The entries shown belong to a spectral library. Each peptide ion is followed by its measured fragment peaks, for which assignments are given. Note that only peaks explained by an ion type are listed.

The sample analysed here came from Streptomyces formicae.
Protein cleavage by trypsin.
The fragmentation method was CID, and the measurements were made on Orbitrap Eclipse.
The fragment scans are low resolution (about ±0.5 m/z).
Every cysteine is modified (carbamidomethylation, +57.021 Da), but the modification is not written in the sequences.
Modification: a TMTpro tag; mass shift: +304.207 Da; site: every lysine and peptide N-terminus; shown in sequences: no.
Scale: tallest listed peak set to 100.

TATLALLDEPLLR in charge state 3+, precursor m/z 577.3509
346.31 7 b4²⁺
438.28 98 b6²⁺
484.87 8 y8²⁺
494.82 100 b7²⁺
498.33 36 y4
499.34 7 y4 13C
520.52 15 y9²⁺
552.26 10 b8²⁺
616.80 18 b9²⁺
627.38 20 y5
691.38 6 b4
722.07 7 b11²⁺
742.46 84 y6
743.38 22 y6 13C
762.48 32 b5
763.47 8 b5 13C
778.40 16 b12²⁺
855.52 31 y7
856.48 11 y7 13C
875.49 17 b6
ID confidence: 99%

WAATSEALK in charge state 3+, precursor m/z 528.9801
451.32 78 y1
452.30 11 y1 13C
466.70 19 b6-H2O²⁺
475.64 16 b6²⁺
511.27 100 b7²⁺
523.17 6 precursor-H2O³⁺
564.40 29 y2
565.36 6 y2 13C
567.81 65 b8²⁺
635.37 8 y3
1021.49 6 b7
ID confidence: 99%

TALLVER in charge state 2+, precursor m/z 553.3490
175.06 20 y1
406.26 9 b1
544.40 100 precursor-H2O²⁺
590.32 18 b3
703.40 32 b4
802.49 36 b5
931.54 62 b6
ID confidence: 95%

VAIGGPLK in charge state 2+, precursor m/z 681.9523
376.26 16 a1
404.30 68 b1
451.38 47 y1
475.30 49 b2
588.40 89 b3
589.33 8 b3 13C
645.42 34 b4
646.62 15 b4 13C
661.47 33 y3
672.96 31 precursor-H2O²⁺
702.55 29 b5
718.53 26 y4
775.57 100 y5
776.68 8 y5 13C
888.59 42 y6
889.44 7 y6 13C
912.67 32 b7
959.65 84 y7
960.55 11 y7 13C
ID confidence: 99%